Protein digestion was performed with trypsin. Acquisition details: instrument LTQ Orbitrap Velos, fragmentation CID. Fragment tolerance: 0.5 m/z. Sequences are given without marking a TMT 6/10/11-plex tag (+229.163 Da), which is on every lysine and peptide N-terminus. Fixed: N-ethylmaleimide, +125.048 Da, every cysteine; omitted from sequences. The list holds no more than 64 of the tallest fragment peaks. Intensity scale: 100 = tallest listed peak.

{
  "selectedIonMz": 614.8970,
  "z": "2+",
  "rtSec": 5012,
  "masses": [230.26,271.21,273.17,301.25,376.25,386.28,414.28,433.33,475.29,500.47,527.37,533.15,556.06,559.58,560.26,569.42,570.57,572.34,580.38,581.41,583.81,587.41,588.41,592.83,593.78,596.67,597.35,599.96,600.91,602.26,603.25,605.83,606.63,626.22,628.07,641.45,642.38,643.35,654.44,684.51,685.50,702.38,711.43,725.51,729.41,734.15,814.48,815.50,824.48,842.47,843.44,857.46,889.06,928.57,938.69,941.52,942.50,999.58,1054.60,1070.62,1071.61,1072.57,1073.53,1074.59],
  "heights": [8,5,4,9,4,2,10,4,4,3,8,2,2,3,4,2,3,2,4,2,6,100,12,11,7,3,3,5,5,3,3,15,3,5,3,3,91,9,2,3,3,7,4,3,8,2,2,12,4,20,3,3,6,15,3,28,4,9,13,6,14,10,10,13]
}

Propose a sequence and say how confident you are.
* ALLDSLVLR	firm

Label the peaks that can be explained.
500.47 (y4) | 587.41 (y5) | 702.38 (y6) | 815.50 (y7) | 928.57 (y8) | 301.25 (b1) | 414.28 (b2) | 527.37 (b3) | 642.38 (b4) | 729.41 (b5) | 842.47 (b6) | 941.52 (b7) | 1054.60 (b8) | 271.21 (y2-NH3) | 569.42 (y5-H2O) | 711.43 (b5-H2O) | 824.48 (b6-H2O) | 273.17 (a1) | 386.28 (a2) | 814.48 (a6) | 605.83 (precursor-H2O^2+) | 588.41 (y5 iso1) | 643.35 (b4 iso1) | 843.44 (b6 iso1) | 942.50 (b7 iso1)

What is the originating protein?
Beta-klotho (Klb, Q99N32), residues 177 to 185.

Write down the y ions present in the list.
y4, y5, y6, y7 and y8.